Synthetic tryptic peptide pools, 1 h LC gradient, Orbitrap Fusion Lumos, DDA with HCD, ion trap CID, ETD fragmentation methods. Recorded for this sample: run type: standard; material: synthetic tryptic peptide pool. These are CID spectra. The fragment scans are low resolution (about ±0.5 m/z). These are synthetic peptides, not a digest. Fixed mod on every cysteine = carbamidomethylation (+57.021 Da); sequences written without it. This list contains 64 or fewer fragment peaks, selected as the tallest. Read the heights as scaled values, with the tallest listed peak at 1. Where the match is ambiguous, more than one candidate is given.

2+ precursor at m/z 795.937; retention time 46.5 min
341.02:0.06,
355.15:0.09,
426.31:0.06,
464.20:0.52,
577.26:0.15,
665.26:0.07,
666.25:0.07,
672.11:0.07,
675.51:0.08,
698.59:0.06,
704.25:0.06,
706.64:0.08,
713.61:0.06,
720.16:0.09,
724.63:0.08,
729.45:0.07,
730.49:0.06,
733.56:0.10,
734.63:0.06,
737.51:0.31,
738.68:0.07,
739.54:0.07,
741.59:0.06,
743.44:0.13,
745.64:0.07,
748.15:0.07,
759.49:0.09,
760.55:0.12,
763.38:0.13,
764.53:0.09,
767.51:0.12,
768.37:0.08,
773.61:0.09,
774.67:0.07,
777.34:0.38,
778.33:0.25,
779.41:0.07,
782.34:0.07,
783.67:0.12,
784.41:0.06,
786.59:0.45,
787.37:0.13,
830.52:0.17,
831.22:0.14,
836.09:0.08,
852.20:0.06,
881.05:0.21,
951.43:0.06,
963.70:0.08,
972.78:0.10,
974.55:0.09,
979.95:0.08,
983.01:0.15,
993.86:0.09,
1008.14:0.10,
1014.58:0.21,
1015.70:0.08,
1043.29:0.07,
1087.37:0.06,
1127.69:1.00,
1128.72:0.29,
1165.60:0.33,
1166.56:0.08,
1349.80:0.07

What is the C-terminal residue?
Serine, symbol S.

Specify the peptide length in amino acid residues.
15 residues in total.

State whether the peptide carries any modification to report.
Nope.

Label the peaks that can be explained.
464.20: y4; 577.26: y5; 1165.60: y11; 1349.80: y13; 355.15: b3; 426.31: b4; 830.52: b8; 1014.58: b10; 1127.69: b11; 743.44: b14++ or y7-H2O; 786.59: precursor-H2O++; 1015.70: b10 iso1; 1128.72: b11 iso1; 1166.56: y11 iso1

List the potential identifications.
IQLAPAVHLALPTCS (firm)

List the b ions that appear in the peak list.
b3, b4, b8, b10 and b11.

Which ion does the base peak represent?
The peak at m/z 1127.69 is assigned to b11, which represents the first 11 residues (IQLAPAVHLAL), charge 1+.

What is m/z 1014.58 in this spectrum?
The ion b10 gives the peak at m/z 1014.58; it corresponds to the first 10 residues (IQLAPAVHLA), charge 1+.

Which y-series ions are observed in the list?
y4, y5, y11 and y13.